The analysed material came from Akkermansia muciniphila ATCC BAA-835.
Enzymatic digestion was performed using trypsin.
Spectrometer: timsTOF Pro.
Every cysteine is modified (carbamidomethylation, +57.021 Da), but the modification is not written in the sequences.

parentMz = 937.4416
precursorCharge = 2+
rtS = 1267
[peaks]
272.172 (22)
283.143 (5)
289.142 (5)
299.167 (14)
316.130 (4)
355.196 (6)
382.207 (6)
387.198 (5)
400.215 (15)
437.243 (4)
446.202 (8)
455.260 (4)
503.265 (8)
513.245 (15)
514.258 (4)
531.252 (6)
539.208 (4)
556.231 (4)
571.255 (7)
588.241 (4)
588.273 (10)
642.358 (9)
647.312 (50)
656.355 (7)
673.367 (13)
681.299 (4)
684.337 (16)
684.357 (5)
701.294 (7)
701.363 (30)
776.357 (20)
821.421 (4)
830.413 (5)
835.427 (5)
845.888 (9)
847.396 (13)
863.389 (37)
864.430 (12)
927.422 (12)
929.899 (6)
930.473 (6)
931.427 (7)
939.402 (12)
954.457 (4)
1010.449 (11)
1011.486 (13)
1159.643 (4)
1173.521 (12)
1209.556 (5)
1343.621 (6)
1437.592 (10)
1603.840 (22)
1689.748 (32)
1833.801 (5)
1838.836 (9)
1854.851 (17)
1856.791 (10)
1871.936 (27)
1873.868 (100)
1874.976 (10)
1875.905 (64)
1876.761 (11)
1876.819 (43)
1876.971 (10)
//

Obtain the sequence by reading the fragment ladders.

At charge 2+, a precursor m/z of 937.4416 gives a neutral mass of 1872.869 Da.

y ions, from the C-terminus, starting at water plus a proton (19.018):
y2 272.172: +253.154 = a mass that would fit P + R
y3 387.198: +115.026 = D
y5 647.312: +260.114 = a mass that would fit L/I + M(+15.99), or P + Y
y6 776.357: +129.045 = E
y7 863.389: +87.032 = S
y8 1010.449: +147.060 = F
y9 1173.521: +163.072 = Y
y11 1343.621: +170.100 = a mass that would fit A + V, or G + L/I
y ion 1689.748: +346.127 = a mass that would fit C(+57.02) + W
Difference between MH+ and the last y ion: 184.13 = a mass that would fit A + L/I

b series, read from the N-terminus, starting from a proton (1.007):
b ion 299.167: +298.160 = a gap, not read here
b ion 400.215: +101.048 = T
b ion 531.252: +131.037 = M
b ion 588.273: +57.021 = G
b ion 701.363: +113.090 = L/I
b ion 864.430: +163.067 = Y
b ion 1011.486: +147.056 = F

Given the precursor mass, the b ion at 299.167 and the y ion at 1689.748 break bonds that are 114.03 apart: N

Putting the steps together: <gap 184.13>NTMGLYFSE<gap 260.114>D<gap 253.154>. This is not a full sequence. L stands for leucine or isoleucine, which have the same mass.

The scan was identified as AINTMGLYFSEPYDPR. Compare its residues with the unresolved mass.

AI accounts for the 184.13 gap (calc. 184.121).
PY accounts for the 260.114 gap (calc. 260.116).
PR accounts for the 253.154 gap (calc. 253.154).
Whole peptide: calculated 1872.872 Da, measured 1872.869.

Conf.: 0.99
Matched peaks: 272.172: y(2) | 387.198: y(3) | 647.312: y(5) | 776.357: y(6) | 863.389: y(7) | 1010.449: y(8) | 1173.521: y(9) | 1343.621: y(11) | 1689.748: y(14) | 299.167: b(3) | 400.215: b(4) | 531.252: b(5) | 588.273: b(6) | 701.363: b(7) | 864.430: b(8) | 1011.486: b(9) | 382.207: b(4)-H2O | 513.245: b(5)-H2O | 571.255: b(6)-NH3 | 684.337: b(7)-NH3 | 847.396: b(8)-NH3 | 1209.556: b(11)-H2O | 503.265: a(5) | 673.367: a(7) | 1873.868: prec